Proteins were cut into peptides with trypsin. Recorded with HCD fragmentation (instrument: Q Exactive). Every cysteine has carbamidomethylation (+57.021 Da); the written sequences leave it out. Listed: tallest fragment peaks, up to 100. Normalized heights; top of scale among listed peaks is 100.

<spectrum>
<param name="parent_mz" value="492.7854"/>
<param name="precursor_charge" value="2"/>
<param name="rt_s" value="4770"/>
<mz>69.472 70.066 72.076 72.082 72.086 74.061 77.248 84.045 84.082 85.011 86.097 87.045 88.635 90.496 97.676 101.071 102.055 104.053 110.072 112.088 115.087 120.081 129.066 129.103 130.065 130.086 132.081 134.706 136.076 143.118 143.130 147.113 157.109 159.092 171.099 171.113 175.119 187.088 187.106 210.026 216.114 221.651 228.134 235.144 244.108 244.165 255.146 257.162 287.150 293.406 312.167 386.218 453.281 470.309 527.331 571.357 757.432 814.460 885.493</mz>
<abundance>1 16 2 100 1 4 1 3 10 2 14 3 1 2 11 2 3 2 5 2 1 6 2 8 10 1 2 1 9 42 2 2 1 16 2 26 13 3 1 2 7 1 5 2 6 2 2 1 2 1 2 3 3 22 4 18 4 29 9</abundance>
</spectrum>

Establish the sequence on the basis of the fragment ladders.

Given a precursor m/z of 492.7854 and a charge of 2+, the neutral mass equals 983.556 Da.

For the y series, read from the C-terminus and start from water plus a proton (19.018):
y1 175.119: +156.101 = R
y? 470.309: +295.190 = a gap (residues unknown)
y? 571.357: +101.048 = T
y? 757.432: +186.075 = W
y? 814.460: +57.028 = G
y? 885.493: +71.033 = A
Taking the last y ion from MH+ leaves 99.07 = V

Reading the b ions from the N-terminus, with a proton (1.007) as the start:
b2 171.113: +170.106 = a gap, perhaps A + V, or G + L/I
b3 228.134: +57.021 = G

Result: VAGWT[295.190]R, incomplete where a mass is shown.

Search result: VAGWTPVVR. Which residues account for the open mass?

PVV weighs 295.190, for the gap of 295.190.
The peptide's calculated mass is 983.555 Da.

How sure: very high
Annotation: 175.119 y1+; 470.309 y4+; 571.357 y5+; 757.432 y6+; 814.460 y7+; 885.493 y8+; 171.113 b2+; 228.134 b3+; 157.109 y1-H2O+; 257.162 y2-NH3+; 453.281 y4-NH3+; 143.118 a2+; 101.071 int. AG-CO; 129.066 int. AG; 216.114 int. GW-CO; 244.108 int. GW; 70.066 immonium P; 72.082 immonium V; 74.061 immonium T; 112.088 immonium R-NH3; 159.092 immonium W